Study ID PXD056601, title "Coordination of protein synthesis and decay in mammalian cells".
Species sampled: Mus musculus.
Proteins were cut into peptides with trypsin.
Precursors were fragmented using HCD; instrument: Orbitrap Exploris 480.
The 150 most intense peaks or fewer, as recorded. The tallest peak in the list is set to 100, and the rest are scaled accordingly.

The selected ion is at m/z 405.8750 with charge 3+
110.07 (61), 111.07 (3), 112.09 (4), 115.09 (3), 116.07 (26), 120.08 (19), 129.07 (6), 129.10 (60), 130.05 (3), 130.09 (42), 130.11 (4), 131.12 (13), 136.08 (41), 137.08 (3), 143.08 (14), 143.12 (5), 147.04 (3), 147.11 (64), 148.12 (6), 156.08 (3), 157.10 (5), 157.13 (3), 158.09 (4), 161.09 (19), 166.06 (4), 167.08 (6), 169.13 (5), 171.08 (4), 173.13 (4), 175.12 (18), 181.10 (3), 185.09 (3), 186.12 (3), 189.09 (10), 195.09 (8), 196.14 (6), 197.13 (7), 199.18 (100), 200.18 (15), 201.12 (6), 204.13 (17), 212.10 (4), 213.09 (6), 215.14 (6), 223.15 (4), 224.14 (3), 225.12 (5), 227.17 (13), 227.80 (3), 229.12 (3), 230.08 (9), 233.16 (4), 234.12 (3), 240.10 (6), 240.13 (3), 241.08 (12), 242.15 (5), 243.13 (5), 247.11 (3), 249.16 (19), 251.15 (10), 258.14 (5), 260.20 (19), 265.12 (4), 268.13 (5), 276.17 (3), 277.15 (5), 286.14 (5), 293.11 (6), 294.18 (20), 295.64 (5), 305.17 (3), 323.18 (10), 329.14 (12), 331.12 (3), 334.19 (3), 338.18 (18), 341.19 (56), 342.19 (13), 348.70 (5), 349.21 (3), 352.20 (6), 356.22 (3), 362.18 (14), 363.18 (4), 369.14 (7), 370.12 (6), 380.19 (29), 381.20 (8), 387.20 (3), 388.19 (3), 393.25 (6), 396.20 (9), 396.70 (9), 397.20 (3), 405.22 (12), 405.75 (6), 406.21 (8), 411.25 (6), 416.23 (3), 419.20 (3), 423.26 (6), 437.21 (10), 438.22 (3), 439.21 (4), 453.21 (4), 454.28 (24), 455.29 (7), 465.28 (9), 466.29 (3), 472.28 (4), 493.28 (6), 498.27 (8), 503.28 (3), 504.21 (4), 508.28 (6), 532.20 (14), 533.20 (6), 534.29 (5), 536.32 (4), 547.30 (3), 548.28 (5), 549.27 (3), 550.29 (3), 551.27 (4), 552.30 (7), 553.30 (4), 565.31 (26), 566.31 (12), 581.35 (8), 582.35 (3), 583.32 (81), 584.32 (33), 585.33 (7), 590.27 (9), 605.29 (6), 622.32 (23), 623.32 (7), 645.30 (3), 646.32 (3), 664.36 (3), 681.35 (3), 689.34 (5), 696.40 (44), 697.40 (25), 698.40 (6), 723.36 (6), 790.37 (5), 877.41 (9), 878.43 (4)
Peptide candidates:
1. LQPSTVHDYR	good
Chemical formula: C53H82N16O17
Monoisotopic mass: 1214.6044 Da
Precursor mass error: -1.0 ppm
Bonds covered: 8 of 9
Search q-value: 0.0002
Protein: Dystonin (Dst, Q91ZU6)
Taxon: Mus musculus
Order taken from the database: L1-Q2
Marked peaks: 110.07: immonium H; 111.07: immonium H 13C; 112.09: immonium R-NH3; 136.08: immonium Y; 137.08: immonium Y 13C; 158.09: y1-NH3; 175.12: y1; 224.14: b2-H2O; 225.12: b2-NH3; 242.15: b2; 295.64: y4++; 338.18: y2; 439.21: y7++; 453.21: y3; 590.27: y4; 689.34: y5; 790.37: y6; 877.41: y7
Probable second peptide in the scan: STNDVFK [z=2] - 147.11: y1; 189.09: b2; 294.18: y2; 393.25: y3; 508.28: y4; 622.32: y5; 723.36: y6